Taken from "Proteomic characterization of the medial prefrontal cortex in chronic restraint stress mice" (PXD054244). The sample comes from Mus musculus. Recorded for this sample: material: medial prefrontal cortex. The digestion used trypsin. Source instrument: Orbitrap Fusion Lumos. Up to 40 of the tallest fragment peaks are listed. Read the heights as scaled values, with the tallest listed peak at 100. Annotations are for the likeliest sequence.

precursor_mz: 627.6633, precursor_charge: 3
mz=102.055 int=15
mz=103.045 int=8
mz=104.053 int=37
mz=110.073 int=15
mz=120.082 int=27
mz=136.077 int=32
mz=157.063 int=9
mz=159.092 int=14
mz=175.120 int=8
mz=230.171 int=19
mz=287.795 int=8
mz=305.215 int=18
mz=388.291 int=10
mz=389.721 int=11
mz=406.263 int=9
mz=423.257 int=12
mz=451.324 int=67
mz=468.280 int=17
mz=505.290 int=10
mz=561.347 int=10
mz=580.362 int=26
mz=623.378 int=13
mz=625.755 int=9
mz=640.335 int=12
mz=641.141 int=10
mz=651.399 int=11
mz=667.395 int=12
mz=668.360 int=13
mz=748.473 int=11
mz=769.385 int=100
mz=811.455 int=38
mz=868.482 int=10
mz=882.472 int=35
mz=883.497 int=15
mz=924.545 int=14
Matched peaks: 451.324 [y1], 580.362 [y2], 667.395 [y3], 868.482 [y5], 468.280 [b1], 769.385 [b3], 882.472 [b4], 102.055 [Imm-E], 104.053 [Imm-M], 136.077 [Imm-Y], 159.092 [Imm-W], 305.215 [whole tag]
Likeliest peptide: [+304.2071]-YWDLMNSSEK[+304.2071] (almost certain, 99%)
Mods: a TMTpro tag on the N-terminus and a TMTpro tag on K10 | Matched intensity: 56% | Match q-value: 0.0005 | Protein match: GTP-binding protein 4 (Gtpbp4, Q99ME9) | Precursor neutral mass: 1879.968 Da | Residues the ladder does not order: W2-D3, N6-S7